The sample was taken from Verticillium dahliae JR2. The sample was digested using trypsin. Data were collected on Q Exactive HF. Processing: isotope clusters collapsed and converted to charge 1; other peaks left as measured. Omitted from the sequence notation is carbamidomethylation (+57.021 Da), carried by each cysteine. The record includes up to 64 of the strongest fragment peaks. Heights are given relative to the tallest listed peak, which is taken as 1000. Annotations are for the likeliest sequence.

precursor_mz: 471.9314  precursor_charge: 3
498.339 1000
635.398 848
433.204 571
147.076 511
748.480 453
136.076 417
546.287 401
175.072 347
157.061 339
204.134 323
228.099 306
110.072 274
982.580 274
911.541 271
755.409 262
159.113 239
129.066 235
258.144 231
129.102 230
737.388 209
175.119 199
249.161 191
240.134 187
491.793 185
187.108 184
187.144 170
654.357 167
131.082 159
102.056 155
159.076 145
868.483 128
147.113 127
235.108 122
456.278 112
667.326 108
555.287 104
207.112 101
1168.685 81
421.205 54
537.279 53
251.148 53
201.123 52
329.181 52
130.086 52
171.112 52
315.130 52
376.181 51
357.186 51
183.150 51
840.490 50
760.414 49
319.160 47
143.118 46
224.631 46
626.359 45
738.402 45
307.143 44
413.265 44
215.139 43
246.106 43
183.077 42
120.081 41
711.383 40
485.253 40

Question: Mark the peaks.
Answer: 175.12 [y1 +R], 498.34 [y4 +PIL], 635.40 [y5 +H], 748.48 [y6 +I], 911.54 [y7 +Y], 456.28 [y7(2+)], 982.58 [y8 +A], 491.79 [y8(2+)], 1168.69 [y10 +SV], 175.07 [b2 +SS], 246.11 [b3 +A], 157.06 [b2-H2O], 228.10 [b3-H2O], 315.13 [b4-H2O], 147.08 [a2], 131.08 [internal SA-CO], 143.12 [internal VA-CO], 159.08 [internal SA], 159.11 [internal SV-CO], 171.11 [internal VA], 187.11 [internal SV], 207.11 [internal AY-CO], 235.11 [internal AY], 240.13 [internal ASV-H2O], 251.15 [internal IH], 258.14 [internal ASV], 329.18 [internal ASVA], 421.21 [internal SVAY], 485.25 [internal AYIH], 110.07 [H immonium], 136.08 [Y immonium]

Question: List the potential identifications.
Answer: SSASVAYIHPILR
Match probability: 0.99

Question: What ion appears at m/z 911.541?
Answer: The m/z 911.541 peak is y7, meaning the last 7 residues (YIHPILR), charge 1+.

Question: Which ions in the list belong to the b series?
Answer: b2 and b3.

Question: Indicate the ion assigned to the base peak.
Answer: m/z 498.339 is y4: the last 4 residues (PILR), charge 1+.